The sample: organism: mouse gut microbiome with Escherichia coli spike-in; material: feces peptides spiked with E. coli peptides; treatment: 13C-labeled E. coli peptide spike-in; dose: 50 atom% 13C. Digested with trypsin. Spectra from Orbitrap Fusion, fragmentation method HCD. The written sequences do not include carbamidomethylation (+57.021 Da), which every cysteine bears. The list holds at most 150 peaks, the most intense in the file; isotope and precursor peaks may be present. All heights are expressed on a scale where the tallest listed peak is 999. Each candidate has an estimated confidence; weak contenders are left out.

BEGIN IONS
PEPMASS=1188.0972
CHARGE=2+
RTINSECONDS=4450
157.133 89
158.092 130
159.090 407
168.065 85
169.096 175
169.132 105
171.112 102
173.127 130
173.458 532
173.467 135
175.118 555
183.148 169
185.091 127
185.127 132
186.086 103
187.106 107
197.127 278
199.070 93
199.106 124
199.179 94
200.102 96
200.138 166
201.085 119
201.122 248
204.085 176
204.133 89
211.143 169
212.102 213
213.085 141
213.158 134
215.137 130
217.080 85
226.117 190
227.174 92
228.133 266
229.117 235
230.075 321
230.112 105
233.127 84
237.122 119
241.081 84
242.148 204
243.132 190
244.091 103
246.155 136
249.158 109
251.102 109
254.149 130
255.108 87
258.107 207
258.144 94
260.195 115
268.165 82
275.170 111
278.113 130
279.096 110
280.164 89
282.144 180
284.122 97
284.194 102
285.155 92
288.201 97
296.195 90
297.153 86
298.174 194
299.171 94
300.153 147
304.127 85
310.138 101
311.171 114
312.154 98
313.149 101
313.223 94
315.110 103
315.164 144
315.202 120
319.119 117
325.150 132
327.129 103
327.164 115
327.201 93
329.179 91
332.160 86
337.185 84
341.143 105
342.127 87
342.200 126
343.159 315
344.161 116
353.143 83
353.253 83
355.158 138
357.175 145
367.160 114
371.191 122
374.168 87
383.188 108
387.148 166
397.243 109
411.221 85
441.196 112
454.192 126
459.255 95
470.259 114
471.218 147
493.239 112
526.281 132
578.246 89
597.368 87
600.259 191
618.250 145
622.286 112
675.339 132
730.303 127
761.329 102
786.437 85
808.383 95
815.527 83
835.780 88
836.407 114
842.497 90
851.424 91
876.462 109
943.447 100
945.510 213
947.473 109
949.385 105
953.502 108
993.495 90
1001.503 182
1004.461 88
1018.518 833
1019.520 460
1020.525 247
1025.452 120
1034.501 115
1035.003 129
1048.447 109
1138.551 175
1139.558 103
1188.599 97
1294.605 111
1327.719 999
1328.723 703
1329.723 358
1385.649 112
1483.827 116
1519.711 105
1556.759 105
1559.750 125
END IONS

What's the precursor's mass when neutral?
Computed: 2374.180 Da. Method: (m/z − 1.00728) × 2.

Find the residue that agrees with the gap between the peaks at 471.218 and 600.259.
That is a gap of 129.041, so it matches glutamate (E) (residue mass 129.043).

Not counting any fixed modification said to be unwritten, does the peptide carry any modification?
No, none to report.

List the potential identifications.
NDLQEEYGVPVIPLSVENMTK (confidence 0.99)

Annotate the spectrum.
493.239: y4; 622.286: y5; 808.383: y7; 1018.518: y9; 1327.719: y12; 1483.827: y14; 230.075: b2; 343.159: b3; 471.218: b4; 600.259: b5; 949.385: b8; 1048.447: b9; 325.150: b3-H2O; 454.192: b4-NH3; 315.164: a3; 254.149: int GVP; 280.164: int PLS-H2O; 296.195: int VPV; 298.174: int PLS; 357.175: int DLQ; 371.191: int LQE; 387.148: int QEE; 397.243: int PLSV; 526.281: int PLSVE; 344.161: b3 13C; 1019.520: y9 13C; 1020.525: y9 13C2; 1328.723: y12 13C; 1329.723: y12 13C2

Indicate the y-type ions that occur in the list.
y4, y5, y7, y9, y12 and y14.

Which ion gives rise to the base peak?
The ion at m/z 1327.719 is y12, corresponding to the last 12 residues (PVIPLSVENMTK), charge 1+.